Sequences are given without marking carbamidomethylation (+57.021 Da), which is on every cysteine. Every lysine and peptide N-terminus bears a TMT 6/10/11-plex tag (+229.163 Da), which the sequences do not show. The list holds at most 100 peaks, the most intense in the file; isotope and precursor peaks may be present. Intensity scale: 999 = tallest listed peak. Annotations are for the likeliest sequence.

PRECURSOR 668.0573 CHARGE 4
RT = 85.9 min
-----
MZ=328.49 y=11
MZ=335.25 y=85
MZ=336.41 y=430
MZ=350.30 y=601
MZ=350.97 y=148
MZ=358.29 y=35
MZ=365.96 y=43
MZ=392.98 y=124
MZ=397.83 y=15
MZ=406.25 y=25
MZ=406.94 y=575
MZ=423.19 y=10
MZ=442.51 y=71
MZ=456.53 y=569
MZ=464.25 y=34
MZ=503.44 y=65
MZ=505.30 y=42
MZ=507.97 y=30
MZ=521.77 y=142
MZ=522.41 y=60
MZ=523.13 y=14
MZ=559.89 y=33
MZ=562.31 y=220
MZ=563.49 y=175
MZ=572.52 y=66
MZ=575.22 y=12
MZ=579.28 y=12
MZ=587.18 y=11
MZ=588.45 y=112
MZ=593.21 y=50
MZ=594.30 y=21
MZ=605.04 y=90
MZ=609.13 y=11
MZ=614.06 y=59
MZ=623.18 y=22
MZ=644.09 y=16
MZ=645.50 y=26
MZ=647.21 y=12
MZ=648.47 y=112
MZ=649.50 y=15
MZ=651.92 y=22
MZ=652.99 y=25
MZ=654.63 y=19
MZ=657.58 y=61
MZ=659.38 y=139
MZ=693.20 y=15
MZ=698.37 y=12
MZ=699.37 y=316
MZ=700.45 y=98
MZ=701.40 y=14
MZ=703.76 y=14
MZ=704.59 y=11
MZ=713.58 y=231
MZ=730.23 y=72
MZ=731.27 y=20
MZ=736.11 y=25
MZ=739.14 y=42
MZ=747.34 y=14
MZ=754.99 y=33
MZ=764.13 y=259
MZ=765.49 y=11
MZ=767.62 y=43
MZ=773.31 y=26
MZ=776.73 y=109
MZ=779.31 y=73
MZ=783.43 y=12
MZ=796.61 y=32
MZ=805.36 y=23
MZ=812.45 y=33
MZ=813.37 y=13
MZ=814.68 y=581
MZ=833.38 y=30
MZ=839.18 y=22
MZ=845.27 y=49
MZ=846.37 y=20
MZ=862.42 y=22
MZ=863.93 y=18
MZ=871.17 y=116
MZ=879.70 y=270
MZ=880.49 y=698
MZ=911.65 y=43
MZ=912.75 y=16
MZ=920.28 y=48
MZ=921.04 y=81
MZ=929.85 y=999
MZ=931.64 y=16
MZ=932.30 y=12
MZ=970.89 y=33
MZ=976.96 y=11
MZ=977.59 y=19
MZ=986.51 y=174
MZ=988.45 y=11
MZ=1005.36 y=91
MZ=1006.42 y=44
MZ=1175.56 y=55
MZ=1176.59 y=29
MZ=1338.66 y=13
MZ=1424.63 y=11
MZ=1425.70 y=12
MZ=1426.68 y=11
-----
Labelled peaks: 335.25 is y2+, 464.25 is y3+, 593.21 is y4+, 730.23 is y5+, 845.27 is y6+, 1005.36 is y7+, 559.89 is y8++, 1175.56 is y9+, 588.45 is y9++, 713.58 is y11++, 764.13 is y12++, 814.68 is y13++, 879.70 is y14++, 929.85 is y15++, 358.29 is b1+, 505.30 is b2+, 562.31 is b3+, 699.37 is b4+, 350.30 is b4++, 812.45 is b5+, 406.94 is b5++, 911.65 is b6+, 456.53 is b6++, 521.77 is b7++, 572.52 is b8++, 776.73 is b12++, 871.17 is y14-H2O++ or y14-NH3++, 594.30 is y4+ iso1, 700.45 is b4+ iso1, 731.27 is y5+ iso1, 813.37 is b5+ iso1, 846.37 is y6+ iso1, 912.75 is b6+ iso1, 1006.42 is y7+ iso1, 1176.59 is y9+ iso1
Peptide candidates: {"QFGHIVMTTSYGICDHEECR": "very high, 99%"}
Calculated mass: 2668.2035 Da
Mass error: -1.3 ppm
Source protein: 40S ribosomal protein S15a (PAPYR_7489, A0ABQ8UJZ8)
Residues: 98-117
Taxon: Paratrimastix pyriformis
Observed mass: 2668.200 Da

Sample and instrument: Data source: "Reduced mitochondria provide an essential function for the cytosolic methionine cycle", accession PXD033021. The sample is from Paratrimastix pyriformis. Sample conditions: material: cells; tmt channels: differential centrifugation subcellular fractions (LOPIT). Proteins were proteolysed with trypsin. Fragmentation was carried out by CID, with Orbitrap Fusion as the instrument. The fragment scans are low resolution (about ±0.5 m/z).